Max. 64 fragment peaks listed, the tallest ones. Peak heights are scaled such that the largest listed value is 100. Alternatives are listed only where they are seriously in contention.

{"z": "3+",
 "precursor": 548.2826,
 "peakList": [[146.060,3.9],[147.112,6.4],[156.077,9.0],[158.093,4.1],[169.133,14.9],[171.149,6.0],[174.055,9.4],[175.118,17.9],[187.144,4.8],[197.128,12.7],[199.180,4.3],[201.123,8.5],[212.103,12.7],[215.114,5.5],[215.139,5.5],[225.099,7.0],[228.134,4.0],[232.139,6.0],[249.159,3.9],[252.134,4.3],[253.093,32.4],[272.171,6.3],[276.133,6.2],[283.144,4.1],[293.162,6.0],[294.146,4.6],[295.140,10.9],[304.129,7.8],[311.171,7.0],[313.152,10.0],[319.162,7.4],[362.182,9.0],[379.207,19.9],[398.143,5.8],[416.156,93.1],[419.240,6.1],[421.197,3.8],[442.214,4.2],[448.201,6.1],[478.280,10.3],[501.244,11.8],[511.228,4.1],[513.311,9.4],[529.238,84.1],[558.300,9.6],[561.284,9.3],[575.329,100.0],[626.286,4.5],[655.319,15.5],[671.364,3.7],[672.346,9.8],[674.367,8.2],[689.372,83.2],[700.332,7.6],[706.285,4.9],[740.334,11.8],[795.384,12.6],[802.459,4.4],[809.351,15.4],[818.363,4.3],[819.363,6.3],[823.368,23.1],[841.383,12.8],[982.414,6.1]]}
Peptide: DHYIPNTLNPVFGR 99%
Mods: none
Molecular formula: C75H111N21O21
Bond coverage: 12 of 13
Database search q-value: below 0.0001
From protein: Myoferlin (MYOF, Q9NZM1)
Protein positions: 1591-1604
Order not shown by the fragments: D1-H2
Assigned peaks:
575.33: y5
416.16: b3
529.24: b4
689.37: y6
253.09: b2
823.37: b7-H2O
379.21: y3
175.12: y1
169.13: int. PV-CO
841.38: b7
197.13: int. PV
212.10: int. PN
501.24: a4
740.33: b6
295.14: int. PNT-H2O
478.28: y4
313.15: int. PNT
672.35: y6-NH3
558.30: y5-NH3
362.18: y3-NH3
311.17: int. NPV
225.10: a2
232.14: y2
398.14: b3-H2O
215.11: y2-NH3
215.14: int. TL
187.14: int. TL-CO
626.29: b5
802.46: y7
158.09: y1-NH3
511.23: b4-H2O
228.13: int. LN
421.20: b7^2

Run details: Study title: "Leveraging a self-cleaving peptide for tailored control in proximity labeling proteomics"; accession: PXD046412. The specimen is from Homo sapiens. The study tests a T2A self-cleaving peptide and a non-cleavable mutant as matched controls for TurboID proximity labeling, so that the protein of interest is present in both experimental and control setups. It is applied to find interactors of the glucocorticoid receptor and the SARS-CoV-2 nucleocapsid and NSP7 proteins in doxycycline-inducible human cells. Recorded for this sample: material: cells; extract: streptavidin pull-down of biotinylated proteins. Protease: trypsin. Measured on Q Exactive HF. Multiply charged fragments may be listed at their singly charged m/z, since the data were charge-deconvoluted.